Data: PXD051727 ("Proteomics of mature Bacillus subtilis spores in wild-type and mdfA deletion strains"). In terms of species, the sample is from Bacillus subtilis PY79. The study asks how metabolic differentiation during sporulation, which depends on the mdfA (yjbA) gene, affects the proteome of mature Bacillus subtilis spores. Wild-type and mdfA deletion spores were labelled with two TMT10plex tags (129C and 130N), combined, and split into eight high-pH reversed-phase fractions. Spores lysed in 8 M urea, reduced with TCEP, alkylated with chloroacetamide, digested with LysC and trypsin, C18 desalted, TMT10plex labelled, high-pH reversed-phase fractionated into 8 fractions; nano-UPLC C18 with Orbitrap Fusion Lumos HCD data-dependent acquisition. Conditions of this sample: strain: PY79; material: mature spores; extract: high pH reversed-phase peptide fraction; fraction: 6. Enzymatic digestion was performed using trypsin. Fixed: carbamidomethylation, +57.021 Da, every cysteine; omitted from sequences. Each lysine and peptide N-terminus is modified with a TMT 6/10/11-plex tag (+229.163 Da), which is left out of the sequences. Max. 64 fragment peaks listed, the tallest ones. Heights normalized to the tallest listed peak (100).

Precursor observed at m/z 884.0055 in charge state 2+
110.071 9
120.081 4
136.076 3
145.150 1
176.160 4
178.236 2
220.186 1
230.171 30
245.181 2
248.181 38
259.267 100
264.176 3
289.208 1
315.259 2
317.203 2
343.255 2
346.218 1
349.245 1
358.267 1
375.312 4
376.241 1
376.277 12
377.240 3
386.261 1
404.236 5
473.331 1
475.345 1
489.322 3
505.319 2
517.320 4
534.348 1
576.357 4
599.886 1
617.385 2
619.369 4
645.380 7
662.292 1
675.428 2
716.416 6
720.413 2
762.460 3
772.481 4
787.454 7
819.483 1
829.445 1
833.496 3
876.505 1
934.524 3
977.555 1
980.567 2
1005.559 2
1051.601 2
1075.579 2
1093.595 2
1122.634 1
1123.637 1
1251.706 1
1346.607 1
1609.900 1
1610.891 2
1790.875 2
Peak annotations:
376.28: y1
505.32: y2
576.36: y3
675.43: y4
762.46: y5
833.50: y6
980.57: y7
1051.60: y8
1122.63: y9
317.20: b1
404.24: b2
517.32: b3
645.38: b4
716.42: b5
787.45: b6
934.52: b7
1005.56: b8
358.27: y1-H2O
289.21: a1
376.24: a2
489.32: a3
617.39: a4
120.08: immonium F
230.17: intact tag
1123.64: y9 isotope
Possible identities:
1) SSLQAAFASVAEK - 0.99
PTMs: only the fixed ones | Molecular formula: C73[13C]8H133N17[15N]2O24 | Calculated monoisotopic mass: 1765.9980 Da | Matched intensity: 35% | Cleavages seen: 12 of 12 | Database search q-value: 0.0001 | From protein: Formyltetrahydrofolate deformylase (purU, O34990) | Organism: Bacillus subtilis | Measured neutral mass: 1765.996 Da | Residues whose order the peaks leave open: none